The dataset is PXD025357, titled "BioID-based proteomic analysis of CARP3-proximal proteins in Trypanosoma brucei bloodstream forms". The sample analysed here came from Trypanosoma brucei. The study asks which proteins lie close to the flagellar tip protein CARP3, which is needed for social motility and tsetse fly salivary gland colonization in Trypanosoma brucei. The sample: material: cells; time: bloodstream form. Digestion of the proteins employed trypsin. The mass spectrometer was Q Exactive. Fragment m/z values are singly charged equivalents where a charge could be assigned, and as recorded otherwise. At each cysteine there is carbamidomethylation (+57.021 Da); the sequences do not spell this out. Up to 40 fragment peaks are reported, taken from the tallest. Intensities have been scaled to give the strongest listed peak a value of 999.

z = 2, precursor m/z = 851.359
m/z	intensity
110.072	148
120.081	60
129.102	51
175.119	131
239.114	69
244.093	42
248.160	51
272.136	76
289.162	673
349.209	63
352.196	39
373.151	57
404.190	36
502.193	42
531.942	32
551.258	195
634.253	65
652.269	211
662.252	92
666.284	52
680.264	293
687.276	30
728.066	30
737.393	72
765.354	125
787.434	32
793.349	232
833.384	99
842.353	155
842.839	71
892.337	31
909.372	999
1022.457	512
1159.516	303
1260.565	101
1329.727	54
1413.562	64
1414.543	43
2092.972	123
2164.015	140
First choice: ATN(-nh3)GDTHLGGEDFDNR, 70%
Measured neutral mass: 1700.703 Da
Ion assignments: 110.072 = immonium H | 120.081 = immonium F | 175.119 = y1 | 239.114 = TH internal | 244.093 = GGE internal | 272.136 = y2-17 | 289.162 = y2 | 352.196 = THL internal | 404.190 = y3 | 551.258 = y4 | 652.269 = a7 | 662.252 = b7-18 | 666.284 = y5 | 680.264 = b7 | 765.354 = a8 | 793.349 = b8 | 842.353 = parent-18^2 | 842.839 = parent-17^2 | 892.337 = y8-17 | 909.372 = y8 | 1022.457 = y9 | 1159.516 = y10 | 1260.565 = y11 | 1413.562 = b14